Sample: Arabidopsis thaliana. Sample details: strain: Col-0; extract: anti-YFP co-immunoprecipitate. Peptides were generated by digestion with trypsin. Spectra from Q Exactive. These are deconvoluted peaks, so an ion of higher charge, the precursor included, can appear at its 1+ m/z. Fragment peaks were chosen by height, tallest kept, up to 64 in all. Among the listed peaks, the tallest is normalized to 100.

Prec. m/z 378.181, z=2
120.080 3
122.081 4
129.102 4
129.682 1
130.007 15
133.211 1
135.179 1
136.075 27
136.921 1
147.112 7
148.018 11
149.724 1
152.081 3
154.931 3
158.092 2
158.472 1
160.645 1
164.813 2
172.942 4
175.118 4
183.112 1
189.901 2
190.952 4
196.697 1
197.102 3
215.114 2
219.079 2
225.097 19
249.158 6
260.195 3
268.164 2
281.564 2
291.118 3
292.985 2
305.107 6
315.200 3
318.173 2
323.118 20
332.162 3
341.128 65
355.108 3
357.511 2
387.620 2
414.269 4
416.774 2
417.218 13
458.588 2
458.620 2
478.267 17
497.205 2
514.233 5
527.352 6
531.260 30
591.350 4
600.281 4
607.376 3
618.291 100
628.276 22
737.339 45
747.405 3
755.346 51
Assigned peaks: 175.118 -> y1+ +R | 417.218 -> y4+ +GQG | 531.260 -> y5+ +N | 618.291 -> y6+ +S | 225.097 -> b2+ +HS | 158.092 -> y1-NH3+ | 215.114 -> y2-NH3+ | 514.233 -> y5-NH3+ | 600.281 -> y6-H2O+ | 197.102 -> a2+ | 755.346 -> precursor+
Assignment: HSNGQGR [probable]
Modifications: none
Elemental formula: C28H46N14O11
Intensity explained: 41%
Measured neutral mass: 754.347 Da
Residues whose order the peaks leave open: G4-G6